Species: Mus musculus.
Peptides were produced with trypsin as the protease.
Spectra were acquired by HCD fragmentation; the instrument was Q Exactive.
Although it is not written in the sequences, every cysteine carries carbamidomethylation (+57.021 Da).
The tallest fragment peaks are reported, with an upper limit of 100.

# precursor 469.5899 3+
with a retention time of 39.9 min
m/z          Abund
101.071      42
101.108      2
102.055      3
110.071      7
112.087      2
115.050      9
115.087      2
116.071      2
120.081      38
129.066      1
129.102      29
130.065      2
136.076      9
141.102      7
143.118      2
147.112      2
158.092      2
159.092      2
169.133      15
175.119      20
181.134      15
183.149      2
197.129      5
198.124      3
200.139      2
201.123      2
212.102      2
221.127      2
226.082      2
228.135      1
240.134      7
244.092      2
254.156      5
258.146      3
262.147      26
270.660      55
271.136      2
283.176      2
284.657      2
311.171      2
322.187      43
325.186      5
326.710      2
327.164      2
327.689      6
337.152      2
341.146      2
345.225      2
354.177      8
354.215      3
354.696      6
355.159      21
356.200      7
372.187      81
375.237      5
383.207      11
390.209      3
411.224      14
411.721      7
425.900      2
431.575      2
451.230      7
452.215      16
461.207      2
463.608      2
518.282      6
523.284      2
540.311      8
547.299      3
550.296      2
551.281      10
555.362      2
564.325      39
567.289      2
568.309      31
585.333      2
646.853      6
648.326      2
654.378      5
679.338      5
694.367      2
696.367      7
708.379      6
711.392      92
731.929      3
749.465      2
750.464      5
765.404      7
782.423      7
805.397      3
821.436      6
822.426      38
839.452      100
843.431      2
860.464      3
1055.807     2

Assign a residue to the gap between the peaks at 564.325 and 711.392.
A difference of 147.067 is observed; it matches phenylalanine (F), residue mass 147.068.

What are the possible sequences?
- KENPVQFK(gg)FR - 99%

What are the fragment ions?
imm. Q 101.071 | a1 101.108 | imm. E 102.055 | imm. R-NH3 112.087 | imm. F 120.081 | y1-NH3 158.092 | internal-PV-CO 169.133 | y1 175.119 | internal-PV 197.129 | internal-VQ-CO 200.139 | internal-NP 212.102 | internal-EN-H2O 226.082 | internal-VQ 228.135 | b2-H2O 240.134 | internal-EN 244.092 | b2 258.146 | b5++ 284.657 | internal-NPV 311.171 | y2 322.187 | internal-PVQ 325.186 | internal-ENP 341.146 | b3-H2O 354.177 | b3-NH3 355.159 | y4++ 356.200 | b3 372.187 | b4-H2O 451.230 | b4-NH3 452.215 | a5 540.311 | y3-NH3 547.299 | b5-H2O 550.296 | b5-NH3 551.281 | y3 564.325 | b5 568.309 | b6-NH3 679.338 | y4-NH3 694.367 | b6 696.367 | y4 711.392 | y5-NH3 822.426 | y5 839.452 | b7 843.431

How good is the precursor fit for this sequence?
The m/z should be 469.5895 in theory, so the error is +0.9 ppm.

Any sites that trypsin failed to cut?
Uncut after K1; total 1.

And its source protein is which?
Ezrin (Ezr, P26040), residues 72 to 81.